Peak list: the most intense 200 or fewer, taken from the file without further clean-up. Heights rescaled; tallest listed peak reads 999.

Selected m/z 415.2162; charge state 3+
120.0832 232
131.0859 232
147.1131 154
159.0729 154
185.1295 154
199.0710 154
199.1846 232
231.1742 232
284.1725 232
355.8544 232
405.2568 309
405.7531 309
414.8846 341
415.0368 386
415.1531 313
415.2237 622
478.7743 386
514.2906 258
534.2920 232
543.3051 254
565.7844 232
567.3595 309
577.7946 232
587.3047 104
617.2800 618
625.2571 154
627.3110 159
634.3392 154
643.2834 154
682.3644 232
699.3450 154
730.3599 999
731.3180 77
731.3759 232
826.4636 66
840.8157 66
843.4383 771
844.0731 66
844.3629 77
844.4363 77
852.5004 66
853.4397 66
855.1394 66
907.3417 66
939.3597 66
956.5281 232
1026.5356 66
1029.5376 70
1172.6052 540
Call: ASEILLDMSHK
P(correct): 99%
Modifications: none
Chemical formula: C53H90N14O18S
Theoretical neutral mass: 1242.6278 Da
Precursor error: -0.8 ppm
Backbone bonds with an ion: 7 of 10
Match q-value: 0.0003
Precursor neutral mass: 1242.627 Da
Order not shown by the fragments: S2-E3, D7-S9
Peak identities: 147.1131 y1; 284.1725 y2; 617.2800 y5; 730.3599 y6; 843.4383 y7; 956.5281 y8; 478.7743 y8^2; 1172.6052 y10; 514.2906 b5; 534.2920 y9-18^2; 577.7946 y10-18^2; 844.4363 y7 iso1

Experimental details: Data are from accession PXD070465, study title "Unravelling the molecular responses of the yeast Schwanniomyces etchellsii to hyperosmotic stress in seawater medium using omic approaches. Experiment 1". The sample: organism: Schwanniomyces etchellsii; strain: CECT 11406; material: yeast cells. Digested with trypsin. The mass spectrometer used for acquisition was TripleTOF 6600+.